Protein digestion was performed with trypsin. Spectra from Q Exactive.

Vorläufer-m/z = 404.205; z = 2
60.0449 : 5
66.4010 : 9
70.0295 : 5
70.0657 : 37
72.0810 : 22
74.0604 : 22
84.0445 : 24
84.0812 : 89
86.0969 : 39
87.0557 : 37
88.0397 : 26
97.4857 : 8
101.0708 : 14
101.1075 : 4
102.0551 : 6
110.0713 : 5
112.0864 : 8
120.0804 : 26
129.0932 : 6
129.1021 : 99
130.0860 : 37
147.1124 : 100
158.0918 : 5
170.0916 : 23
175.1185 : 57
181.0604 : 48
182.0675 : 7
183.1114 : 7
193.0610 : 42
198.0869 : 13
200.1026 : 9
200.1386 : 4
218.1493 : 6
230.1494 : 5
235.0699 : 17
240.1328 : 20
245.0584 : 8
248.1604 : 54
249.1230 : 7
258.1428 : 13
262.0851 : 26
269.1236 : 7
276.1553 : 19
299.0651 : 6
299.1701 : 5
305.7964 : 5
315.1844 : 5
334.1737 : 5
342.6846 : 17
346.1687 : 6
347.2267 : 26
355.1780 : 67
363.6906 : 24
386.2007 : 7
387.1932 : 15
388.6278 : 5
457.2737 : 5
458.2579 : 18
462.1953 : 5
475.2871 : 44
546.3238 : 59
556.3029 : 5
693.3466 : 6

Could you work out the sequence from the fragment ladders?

Neutral mass 806.395 Da (precursor m/z 404.205, 2+).

y ladder, read from the C-terminal end, beginning with water plus a proton (19.018):
y1 147.1124: +128.0946 = K
y2 248.1604: +101.0480 = T
y3 347.2267: +99.0663 = V
y4 475.2871: +128.0604 = Q
y5 546.3238: +71.0367 = A
Last y ion to whole peptide (MH+): 261.08 = a gap that fits C(+57.02) + T, or M(+15.99) + N (order open)

That gives [gap 261.08]AQVTK; these steps do not settle the rest.

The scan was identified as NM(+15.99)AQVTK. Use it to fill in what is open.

NM(+15.99) weighs 261.078, for the gap of 261.08.
Peptide mass: 806.396 Da (calculated).

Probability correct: 99%
Fragment annotation:
  147.11 y1
  248.16 y2
  347.23 y3
  475.29 y4
  546.32 y5
  262.09 b2
  129.10 y1-H2O
  130.09 y1-NH3
  230.15 y2-H2O
  457.27 y4-H2O
  458.26 y4-NH3
  198.09 b2-CH4SO
  245.06 b2-NH3
  269.12 b3-CH4SO
  87.06 a1
  299.17 internal AQV
  72.08 imm V
  74.06 imm T
  84.04 imm Q-NH3
  84.08 imm K-NH3
  101.07 imm Q
  101.11 imm K